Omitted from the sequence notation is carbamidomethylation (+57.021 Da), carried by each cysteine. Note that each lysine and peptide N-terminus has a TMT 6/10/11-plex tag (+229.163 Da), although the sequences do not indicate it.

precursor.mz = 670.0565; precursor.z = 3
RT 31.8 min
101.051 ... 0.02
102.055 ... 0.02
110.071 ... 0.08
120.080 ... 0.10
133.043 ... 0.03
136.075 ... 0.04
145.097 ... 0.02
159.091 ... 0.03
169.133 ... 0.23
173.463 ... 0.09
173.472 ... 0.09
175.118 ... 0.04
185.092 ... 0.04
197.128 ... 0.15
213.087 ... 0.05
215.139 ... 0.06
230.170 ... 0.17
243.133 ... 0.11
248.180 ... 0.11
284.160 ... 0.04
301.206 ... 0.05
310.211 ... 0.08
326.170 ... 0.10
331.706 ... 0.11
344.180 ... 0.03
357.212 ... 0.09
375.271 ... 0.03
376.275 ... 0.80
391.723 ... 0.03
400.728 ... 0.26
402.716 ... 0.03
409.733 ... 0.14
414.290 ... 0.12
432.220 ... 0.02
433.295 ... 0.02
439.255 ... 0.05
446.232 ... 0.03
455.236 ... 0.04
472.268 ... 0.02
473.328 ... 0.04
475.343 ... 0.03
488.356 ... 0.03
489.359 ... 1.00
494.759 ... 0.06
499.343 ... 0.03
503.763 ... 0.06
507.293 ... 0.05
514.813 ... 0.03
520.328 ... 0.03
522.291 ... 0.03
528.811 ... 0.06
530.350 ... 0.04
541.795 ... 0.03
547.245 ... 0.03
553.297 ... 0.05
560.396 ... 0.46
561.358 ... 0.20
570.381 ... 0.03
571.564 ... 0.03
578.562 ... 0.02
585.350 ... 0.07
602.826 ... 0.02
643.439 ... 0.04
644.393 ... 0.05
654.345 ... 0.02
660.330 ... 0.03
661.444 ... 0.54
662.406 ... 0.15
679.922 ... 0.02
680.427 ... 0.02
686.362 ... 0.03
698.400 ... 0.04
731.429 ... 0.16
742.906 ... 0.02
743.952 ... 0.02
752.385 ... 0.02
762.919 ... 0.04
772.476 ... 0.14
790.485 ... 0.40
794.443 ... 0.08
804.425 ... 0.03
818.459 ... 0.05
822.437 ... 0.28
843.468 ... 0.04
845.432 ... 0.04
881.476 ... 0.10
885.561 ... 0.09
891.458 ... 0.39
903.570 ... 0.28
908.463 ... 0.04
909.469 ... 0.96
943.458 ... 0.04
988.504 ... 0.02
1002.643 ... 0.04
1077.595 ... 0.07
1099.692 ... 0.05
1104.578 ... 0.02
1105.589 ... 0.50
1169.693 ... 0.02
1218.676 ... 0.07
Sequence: AIFTCSPVLETALK (prob. 0.99)
Modifications: only the fixed ones
Theoretical neutral mass: 2007.1480 Da
Precursor mass error: -0.2 ppm
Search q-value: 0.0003
Source protein: Phenylacetyl-CoA ligase-like protein (CTHT_0008210, G0RZZ9)
Residues: 130-143
Taxon: Chaetomium thermophilum
Residues the ladder does not order: none
Identified fragments: [(102.055, "E immonium"), (120.080, "F immonium"), (133.043, "C(cam) immonium"), (169.133, "int. PV-CO"), (185.092, "int. SP"), (197.128, "int. PV"), (215.139, "int. LE-CO"), (230.170, "cleaved tag"), (243.133, "int. LE"), (284.160, "int. SPV"), (301.206, "b1+"), (310.211, "int. PVL"), (326.170, "int. LET-H2O"), (344.180, "int. LET"), (376.275, "y1+"), (414.290, "b2+"), (439.255, "int. PVLE"), (489.359, "y2+"), (560.396, "y3+"), (561.358, "b3+"), (585.350, "y9-NH3++"), (643.439, "y4-H2O+"), (644.393, "b4-H2O+"), (661.444, "y4+"), (662.406, "b4+"), (772.476, "y5-H2O+"), (790.485, "y5+"), (794.443, "a5+"), (804.425, "b5-H2O+"), (822.437, "b5+"), (881.476, "a6+"), (885.561, "y6-H2O+"), (891.458, "b6-H2O+"), (903.570, "y6+"), (909.469, "b6+"), (988.504, "b7-H2O+"), (1002.643, "y7+"), (1077.595, "a8+"), (1099.692, "y8+"), (1105.589, "b8+"), (1169.693, "y9-NH3+"), (1218.676, "b9+")]

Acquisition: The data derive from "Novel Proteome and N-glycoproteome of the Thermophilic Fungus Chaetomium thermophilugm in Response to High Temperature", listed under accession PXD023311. The origin of the sample is Thermochaetoides thermophila. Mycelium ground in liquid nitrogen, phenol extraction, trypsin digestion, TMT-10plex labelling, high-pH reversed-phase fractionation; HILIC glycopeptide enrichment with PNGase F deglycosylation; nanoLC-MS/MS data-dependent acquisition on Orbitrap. The sample: strain: CGMCC 3.17990; material: mycelium; medium: CCM medium; time: 3 days growth; temperature: 30, 50 and 55 °C mixed in one TMT set; fraction: 1. Proteins were subjected to digestion with trypsin. Run on Q Exactive Plus, fragmented with HCD.